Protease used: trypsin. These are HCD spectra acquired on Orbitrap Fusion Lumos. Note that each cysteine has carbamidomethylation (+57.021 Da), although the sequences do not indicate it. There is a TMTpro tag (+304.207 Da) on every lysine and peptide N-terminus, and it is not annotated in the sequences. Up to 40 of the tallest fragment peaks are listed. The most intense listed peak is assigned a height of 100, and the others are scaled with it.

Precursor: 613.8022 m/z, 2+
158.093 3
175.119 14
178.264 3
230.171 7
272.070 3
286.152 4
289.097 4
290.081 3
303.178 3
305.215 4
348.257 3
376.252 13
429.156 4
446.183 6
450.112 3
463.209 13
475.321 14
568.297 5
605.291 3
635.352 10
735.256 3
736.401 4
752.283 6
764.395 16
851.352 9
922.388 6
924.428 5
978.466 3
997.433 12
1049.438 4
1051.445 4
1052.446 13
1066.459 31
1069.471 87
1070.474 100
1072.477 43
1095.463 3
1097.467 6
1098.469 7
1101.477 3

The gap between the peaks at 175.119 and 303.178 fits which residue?
The interval measures 128.059 and matches glutamine (Q), residue mass 128.059.

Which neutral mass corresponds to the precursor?
1225.590 Da. Working: subtract the proton mass 1.00728 from the m/z, then multiply by 2.

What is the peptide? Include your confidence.
AVCECQR (99%)

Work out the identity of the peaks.
158.09: y1-NH3, 175.12: y1, 286.15: y2-NH3, 303.18: y2, 305.22: intact tag, 348.26: a1, 376.25: b1, 446.18: y3-NH3, 450.11: CEC internal, 463.21: y3, 475.32: b2, 605.29: p-NH3 2+, 635.35: b3, 735.26: y5-NH3, 736.40: a4, 752.28: y5, 764.40: b4, 851.35: y6, 924.43: b5